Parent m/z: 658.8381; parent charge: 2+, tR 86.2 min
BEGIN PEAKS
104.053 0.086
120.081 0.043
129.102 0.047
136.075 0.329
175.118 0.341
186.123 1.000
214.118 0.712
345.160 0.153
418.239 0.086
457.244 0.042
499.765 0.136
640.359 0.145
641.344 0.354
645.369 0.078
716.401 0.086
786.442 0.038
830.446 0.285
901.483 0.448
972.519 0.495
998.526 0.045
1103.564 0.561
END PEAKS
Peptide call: NVMAANANIGVSR, near certain, 99%
Formula: C53H93N19O18S; Explained intensity: 79%; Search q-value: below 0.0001; Organism: Pseudomonas putida; Precursor neutral mass: 1315.662 Da; Order taken from the database: N1-V2, N8-I9, G10-S12
Marked peaks:
immonium M	104.053
y1	175.118
a2	186.123
b2	214.118
b3	345.160
y4	418.239
y6	645.369
y7	716.401
y8	830.446
y9	901.483
y10	972.519
y11	1103.564

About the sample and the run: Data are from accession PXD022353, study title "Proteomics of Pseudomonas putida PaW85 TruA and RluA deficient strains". Sample origin: Pseudomonas putida KT2440. Recorded for this sample: strain: PaW85 (KT2440 isogenic); material: whole cells; genotype: rluA deletion; medium: M9 glucose + casamino acids; time: mid-log phase. The protein sample was treated with trypsin for digestion. Data were collected on LTQ Orbitrap XL.